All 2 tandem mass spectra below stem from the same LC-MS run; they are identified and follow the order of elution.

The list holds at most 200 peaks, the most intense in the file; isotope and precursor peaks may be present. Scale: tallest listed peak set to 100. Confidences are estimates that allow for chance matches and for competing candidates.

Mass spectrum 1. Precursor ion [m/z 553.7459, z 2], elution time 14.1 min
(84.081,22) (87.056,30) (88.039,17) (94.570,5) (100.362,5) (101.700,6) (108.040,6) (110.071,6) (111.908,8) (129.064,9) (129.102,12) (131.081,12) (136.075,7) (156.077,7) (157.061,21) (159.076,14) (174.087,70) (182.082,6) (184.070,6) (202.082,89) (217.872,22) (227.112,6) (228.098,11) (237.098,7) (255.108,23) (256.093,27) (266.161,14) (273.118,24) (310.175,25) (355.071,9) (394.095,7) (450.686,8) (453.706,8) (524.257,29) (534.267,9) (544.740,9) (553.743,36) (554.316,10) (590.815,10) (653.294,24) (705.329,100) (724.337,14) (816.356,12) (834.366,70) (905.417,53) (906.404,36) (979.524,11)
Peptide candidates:
* NSAEGNSHKY - very strong, 98%
Modifications: none; Elemental formula: C45H67N15O18; Theoretical neutral mass: 1105.4789 Da; Order not fixed by the main ion series: N1-S2, G5-N6, S7-H8
Fragment annotation:
- 705.329: y6
- 202.082: b2
- 834.366: y7
- 174.087: a2
- 905.417: y8
- 553.743: precursor++
- 87.056: a1
- 256.093: b3-NH3
- 310.175: y2
- 273.118: b3
- 255.108: b3-H2O
- 84.081: K-NH3 immonium
- 159.076: internal SA
- 266.161: internal HK
- 131.081: internal SA-CO
- 816.356: y7-H2O
- 534.267: y4
- 544.740: precursor-H2O++
- 136.075: Y immonium
- 110.071: H immonium
- 184.070: b2-H2O
- 182.082: y1

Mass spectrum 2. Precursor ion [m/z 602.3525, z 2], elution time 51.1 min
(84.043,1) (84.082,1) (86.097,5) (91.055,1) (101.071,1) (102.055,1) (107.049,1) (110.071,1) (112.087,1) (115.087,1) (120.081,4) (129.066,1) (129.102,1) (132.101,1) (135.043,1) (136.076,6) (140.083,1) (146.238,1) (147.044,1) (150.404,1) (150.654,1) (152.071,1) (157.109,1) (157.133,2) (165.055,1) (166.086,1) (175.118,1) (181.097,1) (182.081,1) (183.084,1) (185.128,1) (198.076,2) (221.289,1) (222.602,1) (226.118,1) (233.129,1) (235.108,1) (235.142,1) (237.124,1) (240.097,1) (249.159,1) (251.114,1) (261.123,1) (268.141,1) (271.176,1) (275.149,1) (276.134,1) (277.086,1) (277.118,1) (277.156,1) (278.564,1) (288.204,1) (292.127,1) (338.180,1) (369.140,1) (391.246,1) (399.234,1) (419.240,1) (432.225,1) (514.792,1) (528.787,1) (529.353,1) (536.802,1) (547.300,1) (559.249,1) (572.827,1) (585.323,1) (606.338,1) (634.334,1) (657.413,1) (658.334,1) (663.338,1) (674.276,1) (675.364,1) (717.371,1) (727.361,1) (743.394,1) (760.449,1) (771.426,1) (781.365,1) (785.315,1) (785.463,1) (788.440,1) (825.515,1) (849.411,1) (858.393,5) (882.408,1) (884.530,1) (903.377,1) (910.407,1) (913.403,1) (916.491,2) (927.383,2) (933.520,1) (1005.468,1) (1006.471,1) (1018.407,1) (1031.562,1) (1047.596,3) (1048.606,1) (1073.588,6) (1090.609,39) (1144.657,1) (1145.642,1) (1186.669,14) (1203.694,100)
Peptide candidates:
* RYVQQLQRL - strong, 90%
Modifications: none; Elemental formula: C53H90N18O14; Theoretical neutral mass: 1202.6884 Da; Order not fixed by the main ion series: none
Fragment annotation:
- 1203.694: precursor
- 136.076: Y immonium
- 86.097: L/I immonium
- 1047.596: y8
- 916.491: b7
- 675.364: b5
- 84.043: Q-NH3 immonium
- 788.440: b6
- 101.071: Q immonium
- 536.802: b8++
- 884.530: y7
- 547.300: b4
- 271.176: y2-NH3
- 112.087: R-NH3 immonium
- 785.463: y6
- 419.240: b3
- 760.449: a6
- 771.426: b6-NH3
- 399.234: y3-NH3
- 657.413: y5
- 288.204: y2
- 529.353: y4
- 658.334: b5-NH3
- 338.180: b5++
- 391.246: a3
- 132.101: y1
- 1048.606: y8 isotope

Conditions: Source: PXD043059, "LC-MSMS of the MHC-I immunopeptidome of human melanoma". Sample from Homo sapiens. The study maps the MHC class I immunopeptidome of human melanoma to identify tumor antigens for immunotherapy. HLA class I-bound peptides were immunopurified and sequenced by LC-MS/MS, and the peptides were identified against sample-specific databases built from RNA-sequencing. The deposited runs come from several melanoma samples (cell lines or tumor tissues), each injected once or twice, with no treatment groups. The sample: extract: MHC class I immunoprecipitated peptides. The peptides were not produced by a protease digestion step. The spectra were recorded on orbitrap.